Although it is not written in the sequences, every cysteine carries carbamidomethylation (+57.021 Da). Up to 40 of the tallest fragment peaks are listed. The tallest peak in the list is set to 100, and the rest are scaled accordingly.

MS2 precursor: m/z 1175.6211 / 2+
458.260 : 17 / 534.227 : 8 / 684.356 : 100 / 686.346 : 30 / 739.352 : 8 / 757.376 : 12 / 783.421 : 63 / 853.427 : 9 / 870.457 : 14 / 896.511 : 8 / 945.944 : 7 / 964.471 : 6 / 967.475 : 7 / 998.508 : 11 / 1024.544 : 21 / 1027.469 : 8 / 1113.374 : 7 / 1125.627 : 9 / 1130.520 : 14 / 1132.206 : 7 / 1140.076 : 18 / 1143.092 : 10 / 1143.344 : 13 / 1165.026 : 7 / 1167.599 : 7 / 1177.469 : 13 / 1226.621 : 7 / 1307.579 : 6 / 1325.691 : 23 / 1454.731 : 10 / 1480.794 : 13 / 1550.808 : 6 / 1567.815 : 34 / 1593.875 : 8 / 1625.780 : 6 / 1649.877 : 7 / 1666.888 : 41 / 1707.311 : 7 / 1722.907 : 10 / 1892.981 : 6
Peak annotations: 458.260 is y4; 684.356 is y6 +PE; 783.421 is y7 +V; 896.511 is y8 +I; 1480.794 is y13; 1593.875 is y14 +L; 1722.907 is y15 +E; 757.376 is b7; 870.457 is b8 +L; 998.508 is b9 +Q; 1226.621 is b11 +DL; 1325.691 is b12 +V; 1454.731 is b13 +E; 1567.815 is b14 +I; 1666.888 is b15 +V; 1892.981 is b17 +PE; 739.352 is b7-18; 853.427 is b8-17; 1550.808 is b14-17; 1649.877 is b15-17
Sequence: IANETVELQDLVEIVPEPVDK (0.99)
PTMs: none | Chemical formula: C104H172N24O37 | Theoretical neutral mass: 2349.2315 Da | Precursor error: -1.6 ppm | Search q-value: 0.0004 | Neutral mass: 2349.228 Da

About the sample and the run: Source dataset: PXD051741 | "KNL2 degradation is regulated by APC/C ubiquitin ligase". Derived from Arabidopsis thaliana. The protease used was trypsin. What were the spectra measured on? maXis.